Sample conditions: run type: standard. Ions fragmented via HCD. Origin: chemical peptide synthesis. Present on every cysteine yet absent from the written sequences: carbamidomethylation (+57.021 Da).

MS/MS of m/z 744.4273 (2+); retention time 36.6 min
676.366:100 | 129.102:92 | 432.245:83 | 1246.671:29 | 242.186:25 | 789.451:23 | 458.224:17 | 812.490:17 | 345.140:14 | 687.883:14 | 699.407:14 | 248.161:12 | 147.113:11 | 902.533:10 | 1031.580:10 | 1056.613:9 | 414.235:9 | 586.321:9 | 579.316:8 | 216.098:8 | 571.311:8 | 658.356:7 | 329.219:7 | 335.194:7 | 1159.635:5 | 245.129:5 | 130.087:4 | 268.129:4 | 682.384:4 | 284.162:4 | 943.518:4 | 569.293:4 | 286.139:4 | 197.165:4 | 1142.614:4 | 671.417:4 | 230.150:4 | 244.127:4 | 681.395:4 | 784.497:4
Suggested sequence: LKSQEIIPFPSTK
Chance of being right: 99%
Mods: none; Chemical formula: C69H114N16O20; Matched intensity: 97%; Cleavages seen: 12 of 12; Observed mass: 1486.840 Da
Peaks accounted for: 129.102: y1-18 | 130.087: y1-17 | 147.113: y1 | 216.098: int. SQ | 230.150: y2-18 | 242.186: b2 | 245.129: int. PF | 248.161: y2 | 268.129: int. PST-18 | 286.139: int. PST | 329.219: b3 | 335.194: y3 | 345.140: int. SQE | 414.235: y4-18 | 432.245: y4 | 458.224: int. SQEI | 569.293: b5-17 | 571.311: y10-18^2 | 579.316: y5 | 586.321: b5 | 658.356: y6-18 | 676.366: y6 | 681.395: b6-18 | 682.384: b6-17 | 687.883: y12^2 | 699.407: b6 | 784.497: a7 | 789.451: y7 | 812.490: b7 | 902.533: y8 | 1031.580: y9 | 1056.613: b9 | 1142.614: y10-17 | 1159.635: y10 | 1246.671: y11